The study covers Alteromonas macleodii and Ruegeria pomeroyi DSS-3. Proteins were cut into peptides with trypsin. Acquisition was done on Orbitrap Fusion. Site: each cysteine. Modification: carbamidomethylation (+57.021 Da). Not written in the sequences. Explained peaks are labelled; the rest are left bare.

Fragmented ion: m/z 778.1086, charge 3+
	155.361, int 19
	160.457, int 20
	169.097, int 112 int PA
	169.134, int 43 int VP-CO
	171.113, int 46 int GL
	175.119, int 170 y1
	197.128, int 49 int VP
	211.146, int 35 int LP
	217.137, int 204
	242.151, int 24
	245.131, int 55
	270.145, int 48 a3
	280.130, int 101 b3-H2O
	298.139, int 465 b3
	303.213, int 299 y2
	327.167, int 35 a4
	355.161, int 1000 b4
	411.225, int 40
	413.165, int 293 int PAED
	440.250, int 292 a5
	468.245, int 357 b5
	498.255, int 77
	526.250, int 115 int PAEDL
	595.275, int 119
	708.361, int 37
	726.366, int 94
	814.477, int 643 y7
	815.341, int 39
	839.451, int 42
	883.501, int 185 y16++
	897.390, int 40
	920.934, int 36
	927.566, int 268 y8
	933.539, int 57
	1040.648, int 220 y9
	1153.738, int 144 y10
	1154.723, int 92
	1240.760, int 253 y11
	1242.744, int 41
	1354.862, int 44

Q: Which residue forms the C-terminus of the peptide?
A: Arginine, i.e. R.

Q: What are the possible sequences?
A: (pyro)-QSVGLVPAEDLSLLLPVLSDKR [99%]

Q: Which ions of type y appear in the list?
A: y1, y2, y7, y8, y9, y10, y11 and y16.

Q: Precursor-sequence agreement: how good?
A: From the calculated m/z, 778.1089, an error of -0.4 ppm follows.

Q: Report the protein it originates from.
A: serine-type D-Ala-D-Ala carboxypeptidase (SPO2739, Q5LPW0, Ruegeria pomeroyi), residues 295 to 316.

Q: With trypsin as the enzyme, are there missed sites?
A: The number of missed sites is 1: after K21.